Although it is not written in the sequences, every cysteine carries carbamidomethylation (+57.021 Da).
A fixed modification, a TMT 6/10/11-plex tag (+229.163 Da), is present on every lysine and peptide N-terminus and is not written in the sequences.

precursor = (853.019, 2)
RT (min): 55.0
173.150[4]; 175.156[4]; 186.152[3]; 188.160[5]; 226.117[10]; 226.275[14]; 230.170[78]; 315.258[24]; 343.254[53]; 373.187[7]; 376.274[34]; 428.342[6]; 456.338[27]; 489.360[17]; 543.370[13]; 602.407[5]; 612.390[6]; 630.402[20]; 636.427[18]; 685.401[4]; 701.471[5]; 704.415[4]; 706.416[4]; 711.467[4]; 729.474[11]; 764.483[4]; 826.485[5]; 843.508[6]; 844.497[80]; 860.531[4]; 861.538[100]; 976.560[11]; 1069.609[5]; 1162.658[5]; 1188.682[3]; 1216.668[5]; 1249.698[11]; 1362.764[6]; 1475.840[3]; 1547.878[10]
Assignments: 861.538 is y5, 844.497 is b6, 230.170 is intact tag, 343.254 is b1, 376.274 is y1, 456.338 is b2, 315.258 is a1, 630.402 is b4, 636.427 is y3, 489.360 is y2, 543.370 is b3, 729.474 is b5, 976.560 is y6, 1249.698 is y9, 226.117 is internal PQ, 373.187 is internal PQF, 428.342 is a2, 612.390 is b4-H2O, 701.471 is a5, 1216.668 is b9, 1069.609 is b8, 602.407 is a4, 1162.658 is y8, 826.485 is b6-H2O, 764.483 is y4, 711.467 is b5-H2O, 1188.682 is a9
Candidates:
* LISSVDPQFLK: 99%
Chemical formula: C74[13C]8H135N15[15N]2O21; Monoisotopic mass: 1704.0228 Da; Intensity explained: 89%; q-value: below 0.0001; Protein's organism: Homo sapiens; Residues whose order the peaks leave open: none

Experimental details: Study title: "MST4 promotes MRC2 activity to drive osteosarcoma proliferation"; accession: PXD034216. Sample species: Homo sapiens. The digestion used trypsin. Precursors were fragmented using HCD; instrument: Orbitrap Fusion.